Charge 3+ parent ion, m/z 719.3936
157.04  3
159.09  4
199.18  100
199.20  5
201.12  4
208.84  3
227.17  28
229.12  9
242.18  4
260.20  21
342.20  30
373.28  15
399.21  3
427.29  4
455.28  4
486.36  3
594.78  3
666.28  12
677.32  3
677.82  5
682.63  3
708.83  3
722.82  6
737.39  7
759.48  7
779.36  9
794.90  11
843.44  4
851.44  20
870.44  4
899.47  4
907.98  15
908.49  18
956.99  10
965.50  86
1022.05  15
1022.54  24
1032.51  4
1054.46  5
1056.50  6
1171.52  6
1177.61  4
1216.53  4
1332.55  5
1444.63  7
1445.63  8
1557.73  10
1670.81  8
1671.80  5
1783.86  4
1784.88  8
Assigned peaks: 260.20 = y2 +LK | 373.28 = y3 +L | 486.36 = y4 +L | 759.48 = y6 +C[Carbamidomethyl]L | 737.39 = y12++ | 794.90 = y13++ +D | 851.44 = y14++ +I | 907.98 = y15++ +L | 965.50 = y16++ +D | 1022.05 = y17++ +I | 227.17 = b2 +II | 342.20 = b3 +D | 455.28 = b4 +L | 1557.73 = b13 | 779.36 = b13++ | 1670.81 = b14 +L | 242.18 = y2-H2O | 899.47 = y15-NH3++ | 956.99 = y16-NH3++ | 199.18 = a2 | 427.29 = a4 | 201.12 = int ID-CO | 229.12 = int ID | 908.49 = y15++ M+1 | 1022.54 = y17++ M+1 | 1671.80 = b14 M+1
Top hit: IIDLIDREQGEDC[Carbamidomethyl]LLLLK (prob. 99%)
Mods: carbamidomethylation on C13; Elemental formula: C94H162N24O31S; Mass error: +1.4 ppm; From protein: Kinetochore-associated protein 1 (KNTC1, P50748); Protein positions: 899-916; Order not fixed by the main ion series: R7-D12, L17-K18

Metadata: The analysed material came from Homo sapiens. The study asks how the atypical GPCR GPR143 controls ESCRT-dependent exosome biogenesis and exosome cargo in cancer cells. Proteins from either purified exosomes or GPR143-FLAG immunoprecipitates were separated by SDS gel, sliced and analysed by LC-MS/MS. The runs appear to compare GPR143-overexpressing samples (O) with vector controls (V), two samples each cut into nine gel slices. Run on Q Exactive.